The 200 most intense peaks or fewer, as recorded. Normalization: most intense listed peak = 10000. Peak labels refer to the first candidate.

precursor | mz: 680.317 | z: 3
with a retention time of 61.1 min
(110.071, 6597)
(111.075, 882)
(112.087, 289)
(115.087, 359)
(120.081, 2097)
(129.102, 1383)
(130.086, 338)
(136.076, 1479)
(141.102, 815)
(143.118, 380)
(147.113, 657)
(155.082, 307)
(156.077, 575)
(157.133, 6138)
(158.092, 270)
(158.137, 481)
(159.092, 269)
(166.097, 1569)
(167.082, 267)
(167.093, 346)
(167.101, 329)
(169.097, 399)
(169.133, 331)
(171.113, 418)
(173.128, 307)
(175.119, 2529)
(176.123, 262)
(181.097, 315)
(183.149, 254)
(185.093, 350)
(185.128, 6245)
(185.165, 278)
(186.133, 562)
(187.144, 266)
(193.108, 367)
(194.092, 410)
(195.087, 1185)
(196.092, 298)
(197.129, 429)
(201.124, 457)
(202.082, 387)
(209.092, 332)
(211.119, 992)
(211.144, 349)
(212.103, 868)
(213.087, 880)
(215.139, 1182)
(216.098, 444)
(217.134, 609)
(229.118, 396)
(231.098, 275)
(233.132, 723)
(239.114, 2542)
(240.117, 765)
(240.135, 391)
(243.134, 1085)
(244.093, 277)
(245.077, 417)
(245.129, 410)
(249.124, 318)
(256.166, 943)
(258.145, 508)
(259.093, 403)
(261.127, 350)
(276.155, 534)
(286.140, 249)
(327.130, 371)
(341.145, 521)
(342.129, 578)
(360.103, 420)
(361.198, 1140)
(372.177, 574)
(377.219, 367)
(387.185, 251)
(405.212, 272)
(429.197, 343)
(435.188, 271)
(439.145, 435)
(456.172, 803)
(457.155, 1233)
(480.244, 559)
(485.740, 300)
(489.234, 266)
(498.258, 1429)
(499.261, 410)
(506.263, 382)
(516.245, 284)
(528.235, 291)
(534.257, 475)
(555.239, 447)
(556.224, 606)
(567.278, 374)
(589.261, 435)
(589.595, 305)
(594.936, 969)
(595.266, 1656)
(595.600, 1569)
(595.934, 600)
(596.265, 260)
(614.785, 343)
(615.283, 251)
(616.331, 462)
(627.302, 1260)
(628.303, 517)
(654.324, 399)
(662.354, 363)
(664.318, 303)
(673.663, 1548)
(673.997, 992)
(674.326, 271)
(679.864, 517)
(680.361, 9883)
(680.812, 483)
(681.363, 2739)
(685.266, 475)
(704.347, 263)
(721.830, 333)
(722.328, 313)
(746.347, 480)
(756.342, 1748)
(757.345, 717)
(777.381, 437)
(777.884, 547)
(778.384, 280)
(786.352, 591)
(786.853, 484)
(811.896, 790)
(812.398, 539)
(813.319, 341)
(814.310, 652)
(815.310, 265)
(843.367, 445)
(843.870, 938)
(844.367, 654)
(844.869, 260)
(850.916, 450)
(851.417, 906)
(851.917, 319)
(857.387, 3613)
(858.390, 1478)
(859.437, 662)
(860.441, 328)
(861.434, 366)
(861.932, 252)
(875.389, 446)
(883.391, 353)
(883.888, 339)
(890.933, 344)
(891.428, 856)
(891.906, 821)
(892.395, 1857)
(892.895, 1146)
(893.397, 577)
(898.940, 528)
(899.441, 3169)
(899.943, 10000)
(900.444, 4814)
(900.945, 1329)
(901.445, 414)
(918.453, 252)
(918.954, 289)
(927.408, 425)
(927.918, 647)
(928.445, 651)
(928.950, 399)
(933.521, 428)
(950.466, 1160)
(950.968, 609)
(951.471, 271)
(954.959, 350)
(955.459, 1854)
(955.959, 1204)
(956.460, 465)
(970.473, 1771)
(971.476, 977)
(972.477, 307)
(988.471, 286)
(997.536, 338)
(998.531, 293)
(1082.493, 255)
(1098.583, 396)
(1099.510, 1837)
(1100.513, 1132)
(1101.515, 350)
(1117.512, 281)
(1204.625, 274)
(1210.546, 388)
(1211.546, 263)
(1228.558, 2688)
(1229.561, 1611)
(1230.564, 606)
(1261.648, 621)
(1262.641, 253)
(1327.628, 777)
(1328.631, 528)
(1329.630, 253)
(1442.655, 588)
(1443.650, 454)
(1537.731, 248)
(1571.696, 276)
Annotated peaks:
y(1) 175.119
y(2) 361.198
y(3) 498.258
y(4) 627.302
y(5) 756.342
y(6) 857.387
y(6)++ 429.197
y(7) 970.473
y(7)++ 485.740
y(8) 1099.510
y(9) 1228.558
y(9)++ 614.785
y(10) 1327.628
y(10)++ 664.318
y(11) 1442.655
y(11)++ 721.830
y(12) 1571.696
y(12)++ 786.352
y(13)++ 843.870
y(14)++ 892.395
y(14)+++ 595.266
y(15)++ 927.918
b(2) 185.128
b(3) 256.166
y(1)-NH3 158.092
y(3)-H2O 480.244
y(8)-NH3 1082.493
y(9)-H2O 1210.546
y(14)-H2O++ 883.391
a(2) 157.133
int PN[Deamidated]E 342.129
int N[Deamidated]ED 360.103
int EEL 372.177
int PN[Deamidated]ED 457.155
int PN[Deamidated]EDV 556.224
int PN[Deamidated]EDVE 685.266
H immonium 110.071
R-NH3 immonium 112.087
W immonium 159.092
H immonium isotope 111.075
a(2) isotope 158.137
y(1) isotope 176.123
b(2) isotope 186.133
y(3) isotope 499.261
y(14)+++ isotope 595.600
y(14)+++ 2nd isotope 595.934
y(14)+++ 3rd isotope 596.265
y(9)++ isotope 615.283
y(4) isotope 628.303
y(11)++ isotope 722.328
y(5) isotope 757.345
y(12)++ isotope 786.853
y(13)++ isotope 844.367
y(13)++ 2nd isotope 844.869
y(6) isotope 858.390
y(14)-H2O++ isotope 883.888
y(14)++ isotope 892.895
y(14)++ 2nd isotope 893.397
y(7) isotope 971.476
y(7) 2nd isotope 972.477
y(8) isotope 1100.513
y(8) 2nd isotope 1101.515
y(9)-H2O isotope 1211.546
y(9) isotope 1229.561
y(9) 2nd isotope 1230.564
y(10) isotope 1328.631
y(10) 2nd isotope 1329.630
y(11) isotope 1443.650
Peptide call: ALAPN[Deamidated]EDVEELTEEHWR (very strong, 98%)
PTMs: deamidation on N5; Explained intensity: 42%; Bond coverage: 15 of 16; Observed mass: 2037.929 Da; Order not fixed by the main ion series: A1-L2

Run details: The peptides result from digestion with trypsin. Spectra were acquired by HCD fragmentation; the instrument was Orbitrap Exploris 480.